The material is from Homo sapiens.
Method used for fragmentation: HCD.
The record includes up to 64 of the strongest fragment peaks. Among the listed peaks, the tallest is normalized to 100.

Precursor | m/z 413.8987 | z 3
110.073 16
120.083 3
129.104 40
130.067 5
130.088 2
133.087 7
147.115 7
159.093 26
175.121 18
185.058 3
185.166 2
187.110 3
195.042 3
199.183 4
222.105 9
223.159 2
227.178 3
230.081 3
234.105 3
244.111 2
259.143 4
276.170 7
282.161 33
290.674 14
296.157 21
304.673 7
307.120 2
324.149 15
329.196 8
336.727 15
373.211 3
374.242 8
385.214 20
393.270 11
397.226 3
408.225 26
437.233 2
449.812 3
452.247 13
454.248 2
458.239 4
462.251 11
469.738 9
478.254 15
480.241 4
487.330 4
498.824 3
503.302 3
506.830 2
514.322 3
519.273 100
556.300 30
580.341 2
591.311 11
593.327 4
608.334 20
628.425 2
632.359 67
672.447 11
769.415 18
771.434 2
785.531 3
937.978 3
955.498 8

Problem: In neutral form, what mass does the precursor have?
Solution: It is 1238.674 Da, since (m/z − 1.00728) × 3 gives that value.

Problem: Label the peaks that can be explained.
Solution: 175.121 (y(1)) | 276.170 (y(2)) | 462.251 (y(3)) | 519.273 (y(4)) | 632.359 (y(5)) | 769.415 (y(6)) | 385.214 (y(6)^2+) | 955.498 (y(7)) | 478.254 (y(7)^2+) | 556.300 (y(9)^2+) | 608.334 (b(5)) | 304.673 (b(5)^2+) | 259.143 (y(2)-17) | 469.738 (y(7)-17^2+) | 454.248 (b(4)-17) | 591.311 (b(5)-17) | 296.157 (b(5)-17^2+) | 580.341 (a(5)) | 408.225 (prec-17^3+) | 244.111 (internal GW) | 324.149 (internal WH) | 437.233 (internal WHL) | 480.241 (internal GVWH) | 110.073 (imm(H)) | 159.093 (imm(W))

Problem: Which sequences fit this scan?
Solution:
1. KGVWHLGWTR (prob. 0.99)

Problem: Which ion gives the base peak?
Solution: Peak m/z 519.273 -> y(4): the last 4 residues (GWTR), charge 1+.

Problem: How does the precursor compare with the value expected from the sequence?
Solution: Using the theoretical m/z of 413.8964, one obtains an error of +5.6 ppm.